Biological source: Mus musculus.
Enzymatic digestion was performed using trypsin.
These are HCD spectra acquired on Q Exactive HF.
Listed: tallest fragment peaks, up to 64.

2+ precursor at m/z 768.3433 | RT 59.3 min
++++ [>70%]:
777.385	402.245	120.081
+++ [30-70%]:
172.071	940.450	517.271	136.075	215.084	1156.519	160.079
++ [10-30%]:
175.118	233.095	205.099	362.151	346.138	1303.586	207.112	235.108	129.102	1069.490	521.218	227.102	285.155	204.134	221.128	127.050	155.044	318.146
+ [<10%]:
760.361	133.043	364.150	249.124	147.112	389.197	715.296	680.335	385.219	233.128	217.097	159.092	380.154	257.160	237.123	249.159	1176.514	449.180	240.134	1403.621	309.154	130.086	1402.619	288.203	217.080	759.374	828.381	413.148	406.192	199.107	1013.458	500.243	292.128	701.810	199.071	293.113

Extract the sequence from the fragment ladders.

For the precursor at m/z 768.3433 in charge state 2+, the neutral mass is 1534.672 Da.

The y-ion series, read from the C-terminus, with a start of 19.018 (water plus a proton):
y1 175.118: +156.100 = R
y2 288.203: +113.085 = L/I
y3 402.245: +114.042 = N
y4 517.271: +115.026 = maybe D
y5 680.335: +163.064 = Y
y6 777.385: +97.050 = P
y7 940.450: +163.065 = Y
y8 1069.490: +129.040 = E
y9 1156.519: +87.029 = S
y10 1303.586: +147.067 = F
The whole peptide (MH+) lies 232.09 above the last y ion, matching a gap (could be M + T, in either order)

Combined: {232.09}FSEYPY{115.026}NLR. These steps give only the mass of each gap. I and L are not distinguished.

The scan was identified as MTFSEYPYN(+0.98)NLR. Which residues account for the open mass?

MT accounts for the 232.09 gap (calc. 232.088).
N(+0.98) accounts for the 115.026 gap (calc. 115.027).
Whole peptide: calculated 1534.676 Da, measured 1534.672.

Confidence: 98%
Ion assignments: {"immonium F": 120.081, "immonium Y": 136.075, "y1+": 175.118, "internal SE-H2O": 199.071, "a2+": 205.099, "internal FS-CO": 207.112, "b2-H2O+": 215.084, "internal SE": 217.080, "internal FS-H2O": 217.097, "internal TF-CO": 221.128, "b2+": 233.095, "internal FS": 235.108, "internal TF": 249.124, "y2+": 288.203, "internal EY": 293.113, "internal FSE-H2O": 346.138, "b3-H2O+": 362.151, "internal FSE": 364.150, "y3-NH3+": 385.219, "y6++": 389.197, "y3+": 402.245, "b4-H2O+": 449.180, "y4-NH3+": 500.243, "y4+": 517.271, "y5+": 680.335, "y6-NH3+": 760.361, "y6+": 777.385, "y7+": 940.450, "y8+": 1069.490, "y9+": 1156.519, "y10+": 1303.586}